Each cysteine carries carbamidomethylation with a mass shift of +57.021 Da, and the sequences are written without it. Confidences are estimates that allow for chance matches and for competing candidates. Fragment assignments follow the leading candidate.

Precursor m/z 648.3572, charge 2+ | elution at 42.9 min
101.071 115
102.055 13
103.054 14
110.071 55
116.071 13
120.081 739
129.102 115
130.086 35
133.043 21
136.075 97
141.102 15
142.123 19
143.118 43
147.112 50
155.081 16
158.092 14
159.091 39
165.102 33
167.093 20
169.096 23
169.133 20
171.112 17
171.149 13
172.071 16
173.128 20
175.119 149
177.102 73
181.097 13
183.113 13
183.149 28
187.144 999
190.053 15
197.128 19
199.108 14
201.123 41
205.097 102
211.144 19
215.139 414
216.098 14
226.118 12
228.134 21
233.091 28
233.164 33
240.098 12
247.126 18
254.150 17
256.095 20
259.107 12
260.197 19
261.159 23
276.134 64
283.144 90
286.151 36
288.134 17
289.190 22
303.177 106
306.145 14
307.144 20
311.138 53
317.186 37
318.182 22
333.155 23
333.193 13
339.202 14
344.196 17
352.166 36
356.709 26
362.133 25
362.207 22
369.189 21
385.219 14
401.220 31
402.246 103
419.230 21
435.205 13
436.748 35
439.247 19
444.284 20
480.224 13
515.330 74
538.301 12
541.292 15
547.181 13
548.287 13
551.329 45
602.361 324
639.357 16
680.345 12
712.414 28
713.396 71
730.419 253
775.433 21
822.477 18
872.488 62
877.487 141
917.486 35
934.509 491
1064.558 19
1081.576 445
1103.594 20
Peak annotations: {"175.119": "y(1)", "303.177": "y(2)", "402.246": "y(3)", "515.330": "y(4)", "602.361": "y(5)", "730.419": "y(6)", "877.487": "y(7)", "439.247": "y(7)++", "934.509": "y(8)", "1081.576": "y(9)", "541.292": "y(9)++", "215.139": "b(2)", "362.207": "b(3)", "419.230": "b(4)", "158.092": "y(1)-NH3", "286.151": "y(2)-NH3", "385.219": "y(3)-NH3", "712.414": "y(6)-H2O", "713.396": "y(6)-NH3", "356.709": "y(6)-H2O++", "917.486": "y(8)-NH3", "1064.558": "y(9)-NH3", "197.128": "b(2)-H2O", "344.196": "b(3)-H2O", "401.220": "b(4)-H2O", "548.287": "b(5)-H2O", "1103.594": "b(10)-H2O", "187.144": "a(2)", "639.357": "prec-H2O++", "173.128": "int(SL-CO)", "177.102": "int(FG-CO)", "183.113": "int(SL-H2O)", "201.123": "int(SL)", "205.097": "int(FG)", "216.098": "int(QS)", "228.134": "int(VQ)", "233.164": "int(LF-CO)", "261.159": "int(LF)", "276.134": "int(FQ)", "318.182": "int(LFG)", "333.155": "int(GFQ)", "352.166": "int(FGF)", "480.224": "int(FGFQ)", "101.071": "imm. Q", "120.081": "imm. F"}
Best candidate: TLFGFQSLVQR (prob. 0.99)
Modifications: none
Formula: C60H94N16O16
Error: -2.7 ppm
Cleavages seen: 9 of 10
Species: Homo sapiens

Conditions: The sample analysed here came from Homo sapiens. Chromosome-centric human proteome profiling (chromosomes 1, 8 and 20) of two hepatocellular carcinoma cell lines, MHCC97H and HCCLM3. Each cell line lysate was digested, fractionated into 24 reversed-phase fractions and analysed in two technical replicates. The sample: run type: fraction series; strain: HCCLM3; material: cells; health: hepatocellular carcinoma; method: Q Exactive, data-dependent LC-MS/MS. The technique used to fragment the peptides was HCD.